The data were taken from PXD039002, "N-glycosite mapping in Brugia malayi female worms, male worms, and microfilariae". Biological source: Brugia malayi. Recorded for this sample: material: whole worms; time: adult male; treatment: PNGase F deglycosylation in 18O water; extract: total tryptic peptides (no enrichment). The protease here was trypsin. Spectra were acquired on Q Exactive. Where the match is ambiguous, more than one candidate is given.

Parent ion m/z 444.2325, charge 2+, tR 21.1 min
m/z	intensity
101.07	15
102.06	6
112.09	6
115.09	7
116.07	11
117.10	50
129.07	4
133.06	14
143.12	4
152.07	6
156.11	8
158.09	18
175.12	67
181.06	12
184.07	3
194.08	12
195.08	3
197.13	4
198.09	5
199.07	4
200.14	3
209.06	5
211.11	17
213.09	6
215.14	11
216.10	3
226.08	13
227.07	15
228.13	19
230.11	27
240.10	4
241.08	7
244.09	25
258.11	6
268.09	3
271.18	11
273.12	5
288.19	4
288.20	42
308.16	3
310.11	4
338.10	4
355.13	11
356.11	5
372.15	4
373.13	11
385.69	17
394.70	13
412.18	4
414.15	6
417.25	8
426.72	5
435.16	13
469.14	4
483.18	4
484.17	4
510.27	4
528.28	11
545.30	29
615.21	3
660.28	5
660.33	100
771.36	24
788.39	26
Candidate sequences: {"VQDQEIR": "99%"}
Elemental formula: C36H62N12O14 | Matched intensity: 65% | Cleavages seen: 6 of 6 | Precursor neutral mass: 886.450 Da
Annotated peaks:
mz,ion
660.33,y5
175.12,y1
288.20,y2
545.30,y4
230.11,int QE-CO
788.39,y6
244.09,int QD
771.36,y6-NH3
228.13,b2
158.09,y1-NH3
385.69,y6-H2O 2+
211.11,b2-NH3
101.07,immonium Q
394.70,y6 2+
271.18,y2-NH3
355.13,int DQE-H2O
528.28,y4-NH3
373.13,int DQE
417.25,y3
112.09,immonium R-NH3
102.06,immonium E
258.11,int QE
372.15,int QDQ
240.10,int QE-H2O
200.14,a2
216.10,int QD-CO